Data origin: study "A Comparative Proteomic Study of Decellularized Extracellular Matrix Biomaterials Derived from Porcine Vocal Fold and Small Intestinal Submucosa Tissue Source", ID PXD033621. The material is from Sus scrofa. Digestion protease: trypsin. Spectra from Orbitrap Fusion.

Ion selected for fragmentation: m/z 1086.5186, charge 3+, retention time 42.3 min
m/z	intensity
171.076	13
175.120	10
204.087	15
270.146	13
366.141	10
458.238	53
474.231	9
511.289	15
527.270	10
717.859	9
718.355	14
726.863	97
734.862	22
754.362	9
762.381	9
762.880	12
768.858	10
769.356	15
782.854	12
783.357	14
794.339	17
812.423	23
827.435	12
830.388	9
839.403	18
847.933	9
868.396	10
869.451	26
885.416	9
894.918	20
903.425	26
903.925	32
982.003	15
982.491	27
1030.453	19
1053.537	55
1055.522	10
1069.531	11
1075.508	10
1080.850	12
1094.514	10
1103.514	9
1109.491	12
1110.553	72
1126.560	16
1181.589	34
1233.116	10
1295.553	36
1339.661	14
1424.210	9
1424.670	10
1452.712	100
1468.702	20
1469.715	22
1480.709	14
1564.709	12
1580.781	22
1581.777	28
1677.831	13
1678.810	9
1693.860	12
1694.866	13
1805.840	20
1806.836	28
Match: GP(+15.99)SGP(+15.99)P(+15.99)GPDGNKGEP(+15.99)GVLGAP(+15.99)GTAGPSGPSGLPGER
Posterior probability: 15%
Not ruled out: GP(+15.99)SGPP(+15.99)GP(+15.99)DGNKGEP(+15.99)GVLGAP(+15.99)GTAGPSGPSGLPGER, probability 15%
Fragment annotation, taking the likeliest candidate: y1 175.12, y4 458.24, y8 812.42, y9 869.45, y11 1053.54, y11(2+) 527.27, y12 1110.55, y13 1181.59, y15 1339.66, y16 1452.71, y16(2+) 726.86, y17(2+) 762.38, y18 1580.78, y19 1693.86, y22(2+) 982.00, b2 171.08, b12 1109.49, b14 1295.55, b17 1564.71, b17(2+) 782.85, b18(2+) 839.40, b20 1805.84, b20(2+) 903.43, y16-18(2+) 717.86, y16-17(2+) 718.36, b18-18(2+) 830.39, b20-17(2+) 894.92, b34-18(2+) 1468.70, prec-17(3+) 1080.85, int P(+15.99)GV 270.15, int P(+15.99)GVLGA 511.29, y17(2+) M+1 762.88, b17(2+) M+1 783.36, b20(2+) M+1 903.93, y18 M+1 1581.78, y19 M+1 1694.87, b20 M+1 1806.84